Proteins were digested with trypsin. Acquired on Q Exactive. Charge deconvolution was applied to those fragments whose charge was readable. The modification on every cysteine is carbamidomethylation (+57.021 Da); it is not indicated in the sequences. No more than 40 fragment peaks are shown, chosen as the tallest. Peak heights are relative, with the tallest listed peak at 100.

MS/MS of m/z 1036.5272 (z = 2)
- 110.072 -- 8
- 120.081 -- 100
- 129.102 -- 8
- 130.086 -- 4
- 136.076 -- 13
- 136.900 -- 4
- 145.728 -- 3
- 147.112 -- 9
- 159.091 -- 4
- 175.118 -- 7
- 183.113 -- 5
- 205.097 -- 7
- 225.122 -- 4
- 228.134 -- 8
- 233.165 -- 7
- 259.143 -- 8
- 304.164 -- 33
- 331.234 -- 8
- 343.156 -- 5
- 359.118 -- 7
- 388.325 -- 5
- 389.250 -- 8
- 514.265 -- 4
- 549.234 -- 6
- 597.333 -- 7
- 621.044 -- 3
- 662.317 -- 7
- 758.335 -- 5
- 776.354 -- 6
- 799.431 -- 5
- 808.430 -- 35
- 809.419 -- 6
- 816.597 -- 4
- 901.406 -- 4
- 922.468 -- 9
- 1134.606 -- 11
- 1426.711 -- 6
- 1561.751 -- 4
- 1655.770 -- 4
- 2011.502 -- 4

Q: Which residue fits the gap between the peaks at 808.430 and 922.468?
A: The match is asparagine (N): gap 114.038, residue mass 114.043.

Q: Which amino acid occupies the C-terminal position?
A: Lysine [K].

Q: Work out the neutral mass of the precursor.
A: The expression (m/z − 1.00728) × 2 evaluates to 2071.040 Da.

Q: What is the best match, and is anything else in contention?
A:
* VGFINDEYVLNPNHEALK (confidence 0.99)

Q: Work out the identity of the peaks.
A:
y1	147.112
y3	331.234
y5	597.333
y7	808.430
y8	922.468
y10	1134.606
y12	1426.711
y14	1655.770
b3	304.164
y1-NH3	130.086
b5-NH3	514.265
b7-NH3	758.335
a2	129.102
int GF	205.097
int IN	228.134
int NDE	359.118
immonium H	110.072
immonium F	120.081
immonium Y	136.076

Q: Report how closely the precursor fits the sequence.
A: We calculate m/z 1036.5260, so the error is +1.2 ppm.